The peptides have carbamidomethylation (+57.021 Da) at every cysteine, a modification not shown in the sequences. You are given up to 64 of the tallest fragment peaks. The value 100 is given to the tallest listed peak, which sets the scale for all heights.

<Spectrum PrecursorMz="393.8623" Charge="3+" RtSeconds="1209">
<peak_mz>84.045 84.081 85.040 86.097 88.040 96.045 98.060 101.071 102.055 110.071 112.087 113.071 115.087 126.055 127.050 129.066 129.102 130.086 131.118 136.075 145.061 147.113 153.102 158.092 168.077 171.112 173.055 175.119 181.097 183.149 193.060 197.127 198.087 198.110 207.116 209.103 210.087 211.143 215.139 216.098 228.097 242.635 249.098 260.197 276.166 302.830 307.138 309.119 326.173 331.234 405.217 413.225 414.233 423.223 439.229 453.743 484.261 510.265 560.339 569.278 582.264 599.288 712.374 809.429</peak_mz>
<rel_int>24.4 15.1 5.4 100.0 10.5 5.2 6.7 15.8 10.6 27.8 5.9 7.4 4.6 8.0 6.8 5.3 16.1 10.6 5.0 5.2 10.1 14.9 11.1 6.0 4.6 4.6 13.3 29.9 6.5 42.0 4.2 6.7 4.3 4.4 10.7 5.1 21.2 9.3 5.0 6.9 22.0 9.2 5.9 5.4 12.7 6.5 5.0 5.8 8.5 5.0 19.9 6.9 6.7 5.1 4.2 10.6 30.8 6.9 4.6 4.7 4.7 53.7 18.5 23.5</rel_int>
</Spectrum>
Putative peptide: DGTPPIDAHTR
Match confidence: confident
Competing matches: none found
Modifications: none
Calculated mass: 1178.5680 Da
Error: -2.5 ppm
Share of listed intensity explained: 60%
Bond coverage: 9 of 10
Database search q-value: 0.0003
Source protein: Transforming growth factor-beta-induced protein ig-h3 (TGFBI, Q15582)
Position in protein: 422-432
Order not fixed by the main ion series: D1-G2
Labelled peaks:
mz,ion
86.10,Imm-L/I
88.04,a(1)
110.07,Imm-H
112.09,Imm-R-NH3
145.06,a(2)
158.09,y(1)-NH3
173.06,b(2)
175.12,y(1)
183.15,int. PI-CO
198.11,y(3)-H2O^2
207.12,y(3)^2
209.10,int. AH
211.14,int. PI
242.64,y(4)^2
276.17,y(2)
302.83,y(8)^3
326.17,int. PID
405.22,y(7)^2
413.23,y(3)
423.22,int. PPID
453.74,y(8)^2
484.26,y(4)
582.26,y(5)-NH3
599.29,y(5)
712.37,y(6)
809.43,y(7)

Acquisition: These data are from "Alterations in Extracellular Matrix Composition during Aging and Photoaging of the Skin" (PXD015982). Sample species: Homo sapiens. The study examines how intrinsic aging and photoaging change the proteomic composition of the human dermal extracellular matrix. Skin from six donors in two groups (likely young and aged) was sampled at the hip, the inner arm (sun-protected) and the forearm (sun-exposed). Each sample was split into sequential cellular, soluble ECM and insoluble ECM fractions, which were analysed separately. Proteins were digested with trypsin. Acquisition was done on LTQ Orbitrap Velos.